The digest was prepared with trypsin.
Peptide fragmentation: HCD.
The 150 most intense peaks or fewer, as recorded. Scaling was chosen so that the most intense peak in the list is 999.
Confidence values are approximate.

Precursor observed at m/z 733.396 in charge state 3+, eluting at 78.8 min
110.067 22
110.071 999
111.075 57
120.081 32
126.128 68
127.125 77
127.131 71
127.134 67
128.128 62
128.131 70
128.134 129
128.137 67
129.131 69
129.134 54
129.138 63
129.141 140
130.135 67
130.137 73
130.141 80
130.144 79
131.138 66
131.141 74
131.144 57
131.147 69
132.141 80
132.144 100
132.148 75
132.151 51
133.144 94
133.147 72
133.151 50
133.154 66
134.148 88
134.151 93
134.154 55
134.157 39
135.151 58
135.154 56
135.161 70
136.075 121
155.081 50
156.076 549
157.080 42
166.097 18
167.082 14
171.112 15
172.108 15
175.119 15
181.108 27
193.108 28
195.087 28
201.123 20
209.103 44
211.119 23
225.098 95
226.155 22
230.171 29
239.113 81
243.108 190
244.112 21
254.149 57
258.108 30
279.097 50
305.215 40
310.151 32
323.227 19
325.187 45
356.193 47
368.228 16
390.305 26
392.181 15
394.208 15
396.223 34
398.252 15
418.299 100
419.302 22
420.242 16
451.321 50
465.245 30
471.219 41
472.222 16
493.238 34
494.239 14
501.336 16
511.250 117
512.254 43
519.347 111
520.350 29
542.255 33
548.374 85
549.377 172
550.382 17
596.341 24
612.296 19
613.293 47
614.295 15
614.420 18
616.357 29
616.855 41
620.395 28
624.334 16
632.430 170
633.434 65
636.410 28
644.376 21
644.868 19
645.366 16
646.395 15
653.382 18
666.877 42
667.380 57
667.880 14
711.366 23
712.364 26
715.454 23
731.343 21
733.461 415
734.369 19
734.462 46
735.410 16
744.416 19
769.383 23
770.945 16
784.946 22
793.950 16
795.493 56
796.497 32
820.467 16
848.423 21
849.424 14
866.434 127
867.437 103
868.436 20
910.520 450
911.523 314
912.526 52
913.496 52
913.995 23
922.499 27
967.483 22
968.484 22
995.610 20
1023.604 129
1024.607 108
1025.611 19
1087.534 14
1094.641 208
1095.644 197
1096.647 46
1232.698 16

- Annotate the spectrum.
  156.076 (y1), 243.108 (y2), 356.193 (y3), 471.219 (y4), 542.255 (y5), 613.293 (y6), 712.364 (y7), 769.383 (y8), 866.434 (y9), 967.483 (y10), 418.299 (b1), 519.347 (b2), 632.430 (b3), 795.493 (b4), 910.520 (b5), 1023.604 (b6), 1094.641 (b7), 616.357 (b8^2), 666.877 (b9^2), 225.098 (y2-H2O), 848.423 (y9-H2O), 501.336 (b2-H2O), 614.420 (b3-H2O), 390.305 (a1), 995.610 (a6), 155.081 (PG internal), 171.112 (VA internal), 181.108 (AH-CO internal), 201.123 (LS internal), 209.103 (AH internal), 211.119 (HT-CO internal), 239.113 (HT internal), 254.149 (PGV internal), 258.108 (AAD internal), 279.097 (YD internal), 310.151 (AHT internal), 325.187 (PGVA internal), 392.181 (LYD internal), 396.223 (PGVAA internal), 511.250 (PGVAAD internal), 110.071 (Imm-H), 136.075 (Imm-Y), 305.215 (intact tag), 126.128 (tag reporter), 127.125 (tag reporter), 127.131 (tag reporter), 127.134 (tag reporter), 128.128 (tag reporter), 128.131 (tag reporter), 128.134 (tag reporter), 128.137 (tag reporter), 129.131 (tag reporter), 129.134 (tag reporter), 129.138 (tag reporter), 129.141 (tag reporter), 130.135 (tag reporter), 130.137 (tag reporter), 130.141 (tag reporter), 130.144 (tag reporter), 131.138 (tag reporter), 131.141 (tag reporter), 131.144 (tag reporter), 131.147 (tag reporter), 132.141 (tag reporter), 132.144 (tag reporter), 132.148 (tag reporter), 132.151 (tag reporter), 133.144 (tag reporter), 133.147 (tag reporter), 133.151 (tag reporter), 133.154 (tag reporter), 134.148 (tag reporter), 134.151 (tag reporter), 134.154 (tag reporter), 134.157 (tag reporter), 135.151 (tag reporter), 135.154 (tag reporter), 135.161 (tag reporter), 111.075 (Imm-H M+1), 157.080 (y1 M+1), 244.112 (y2 M+1), 419.302 (b1 M+1), 472.222 (y4 M+1), 512.254 (PGVAAD internal M+1), 520.350 (b2 M+1), 614.295 (y6 M+1), 616.855 (b8^2 M+1), 633.434 (b3 M+1), 667.380 (b9^2 M+1), 667.880 (b9^2 M+2), 796.497 (b4 M+1), 849.424 (y9-H2O M+1), 867.437 (y9 M+1), 868.436 (y9 M+2), 911.523 (b5 M+1), 912.526 (b5 M+2), 968.484 (y10 M+1), 1024.607 (b6 M+1), 1025.611 (b6 M+2), 1095.644 (b7 M+1), 1096.647 (b7 M+2)

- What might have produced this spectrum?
  1. (tmtpro)-LTLYDIAHTPGVAADLSH | 0.99